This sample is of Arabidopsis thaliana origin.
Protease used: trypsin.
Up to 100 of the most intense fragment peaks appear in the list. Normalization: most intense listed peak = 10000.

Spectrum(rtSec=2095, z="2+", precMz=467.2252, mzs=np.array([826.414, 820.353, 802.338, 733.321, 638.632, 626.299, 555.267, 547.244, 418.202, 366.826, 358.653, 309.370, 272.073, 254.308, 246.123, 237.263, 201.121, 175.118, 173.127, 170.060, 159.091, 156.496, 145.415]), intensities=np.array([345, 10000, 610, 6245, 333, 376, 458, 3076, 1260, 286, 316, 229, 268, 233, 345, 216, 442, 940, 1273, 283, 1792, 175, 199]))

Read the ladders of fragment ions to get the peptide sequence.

With a charge of 2+, the precursor at m/z 467.2252 amounts to 932.436 Da as a neutral molecule.

y ladder from the C-terminus, baseline water + proton = 19.018:
y1 175.118: +156.100 = R
y3 418.202: +243.084 = possibly D + Q, or E + N, or G + W (order not shown)
y4 547.244: +129.042 = E
y5 733.321: +186.077 = W
y6 820.353: +87.032 = S
Delta mass, final y ion to intact peptide (MH+): 113.09 = L/I

Sequence with mass gaps: LSWE[243.084 Da]R. Each L may be isoleucine.

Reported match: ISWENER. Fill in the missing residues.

Gap 243.084 -> NE (243.086)
The whole peptide comes to 932.435 Da, against 932.436 measured.

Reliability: 0.99
Matched peaks:
ion	m/z
y6	820.353
y5	733.321
y4	547.244
imm(W)	159.091
a2	173.127
y3	418.202
y1	175.118
y6-H2O	802.338
b2	201.121
y5-NH3(2+)	358.653